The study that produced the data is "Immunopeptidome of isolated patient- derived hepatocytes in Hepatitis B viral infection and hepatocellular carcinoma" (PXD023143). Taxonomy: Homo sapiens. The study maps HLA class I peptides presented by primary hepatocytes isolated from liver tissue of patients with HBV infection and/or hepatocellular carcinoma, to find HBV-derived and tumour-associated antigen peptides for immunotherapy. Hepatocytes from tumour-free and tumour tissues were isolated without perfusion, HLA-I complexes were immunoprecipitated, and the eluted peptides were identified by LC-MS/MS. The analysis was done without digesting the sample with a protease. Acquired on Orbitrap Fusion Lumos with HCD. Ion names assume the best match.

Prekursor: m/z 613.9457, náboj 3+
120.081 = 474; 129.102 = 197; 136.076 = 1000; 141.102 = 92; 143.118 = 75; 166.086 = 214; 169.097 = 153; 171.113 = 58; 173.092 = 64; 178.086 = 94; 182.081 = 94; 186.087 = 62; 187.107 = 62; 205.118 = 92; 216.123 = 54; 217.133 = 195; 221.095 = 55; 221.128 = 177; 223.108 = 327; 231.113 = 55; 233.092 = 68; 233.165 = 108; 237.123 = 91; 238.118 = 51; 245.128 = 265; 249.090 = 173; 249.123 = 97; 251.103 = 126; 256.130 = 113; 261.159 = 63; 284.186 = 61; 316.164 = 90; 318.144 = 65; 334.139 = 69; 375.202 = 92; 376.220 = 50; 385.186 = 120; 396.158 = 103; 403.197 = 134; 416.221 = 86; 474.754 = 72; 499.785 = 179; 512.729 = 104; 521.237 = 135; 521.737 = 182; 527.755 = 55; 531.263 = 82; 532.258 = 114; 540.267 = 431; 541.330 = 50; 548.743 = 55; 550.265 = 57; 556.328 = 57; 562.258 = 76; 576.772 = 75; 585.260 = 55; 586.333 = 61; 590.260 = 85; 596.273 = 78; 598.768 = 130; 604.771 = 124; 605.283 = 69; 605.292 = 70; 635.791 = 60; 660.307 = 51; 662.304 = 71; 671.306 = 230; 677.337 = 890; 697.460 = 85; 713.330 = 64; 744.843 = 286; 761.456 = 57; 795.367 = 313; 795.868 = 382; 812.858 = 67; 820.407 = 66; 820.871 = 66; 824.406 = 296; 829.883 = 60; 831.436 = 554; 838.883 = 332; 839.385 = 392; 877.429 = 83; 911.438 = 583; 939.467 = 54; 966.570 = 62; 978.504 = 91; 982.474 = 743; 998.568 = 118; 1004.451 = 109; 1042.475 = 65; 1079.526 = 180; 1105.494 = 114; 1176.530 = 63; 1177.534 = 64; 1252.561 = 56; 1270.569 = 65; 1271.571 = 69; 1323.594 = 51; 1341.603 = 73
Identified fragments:
- y1 +F, 166.09
- y2 +A, 237.12
- y8, 939.47
- y9^2 +D, 527.76
- y11 +TD, 1270.57
- y11^2, 635.79
- y12 +A, 1341.60
- y13^2 +F, 744.84
- y14^2 +T, 795.37
- y15^2 +S, 838.88
- b2 +YS, 251.10
- b6, 671.31
- y11-H2O, 1252.56
- y12-H2O, 1323.59
- y12-H2O^2, 662.30
- y15-H2O^2, 829.88
- b2-H2O, 233.09
- b3-H2O, 334.14
- a2, 223.11
- imm(F), 120.08
- imm(Y), 136.08
- y14^2+i, 795.87
- y15^2+i, 839.39
- y11+i, 1271.57
Potential peptides:
* YSTFATDDRKEGMTAF (high)
Elemental formula: C80H118N20O28S | Calculated mass: 1838.8145 Da | Intensity explained: 33% | Bond coverage: 10 of 15 | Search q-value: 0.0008 | Protein: Enoyl-CoA hydratase, mitochondrial (ECHS1, P30084) | Residues: 264-279 | Protein's organism: Homo sapiens | Measured neutral mass: 1838.815 Da | Stretches of unproven order: R9-T14